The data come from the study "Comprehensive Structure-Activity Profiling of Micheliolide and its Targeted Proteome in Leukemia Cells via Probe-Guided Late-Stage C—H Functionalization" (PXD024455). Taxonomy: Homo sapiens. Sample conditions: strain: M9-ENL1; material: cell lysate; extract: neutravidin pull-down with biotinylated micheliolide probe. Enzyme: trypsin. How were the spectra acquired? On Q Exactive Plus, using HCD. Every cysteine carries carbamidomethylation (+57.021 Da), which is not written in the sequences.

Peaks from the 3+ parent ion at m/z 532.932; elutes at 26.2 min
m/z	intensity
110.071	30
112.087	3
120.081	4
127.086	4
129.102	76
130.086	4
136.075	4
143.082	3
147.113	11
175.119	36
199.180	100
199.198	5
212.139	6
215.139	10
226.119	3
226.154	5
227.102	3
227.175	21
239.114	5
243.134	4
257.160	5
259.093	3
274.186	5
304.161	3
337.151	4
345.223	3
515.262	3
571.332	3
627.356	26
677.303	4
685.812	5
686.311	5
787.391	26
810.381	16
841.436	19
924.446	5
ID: IIEESTHCGPQAVR
Chance of being right: 0.99
Chemical formula: C66H109N21O23S
Calculated monoisotopic mass: 1595.7726 Da
Cleavages seen: 7 of 13
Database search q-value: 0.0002
Protein match: DNA-directed RNA polymerase I subunit RPA1 (POLR1A, O95602)
Location: 815-828
Protein's organism: Homo sapiens
Neutral mass: 1595.774 Da
Stretches of unproven order: E3-T6, G9-Q11
Interpreted peaks:
110.071	30	immonium H
112.087	3	immonium R-NH3
120.081	4	n/a
127.086	4	n/a
129.102	76	n/a
130.086	4	n/a
136.075	4	n/a
143.082	3	n/a
147.113	11	n/a
175.119	36	y1
199.180	100	a2
199.198	5	n/a
212.139	6	n/a
215.139	10	internal-IE-CO
226.119	3	internal-PQ
226.154	5	n/a
227.102	3	n/a
227.175	21	b2
239.114	5	internal-TH
243.134	4	internal-IE
257.160	5	y2-NH3
259.093	3	internal-EE
274.186	5	y2
304.161	3	n/a
337.151	4	n/a
345.223	3	y3
515.262	3	n/a
571.332	3	n/a
627.356	26	y6
677.303	4	y12-NH3++
685.812	5	y12++
686.311	5	y12++ isotope
787.391	26	y7
810.381	16	n/a
841.436	19	n/a
924.446	5	y8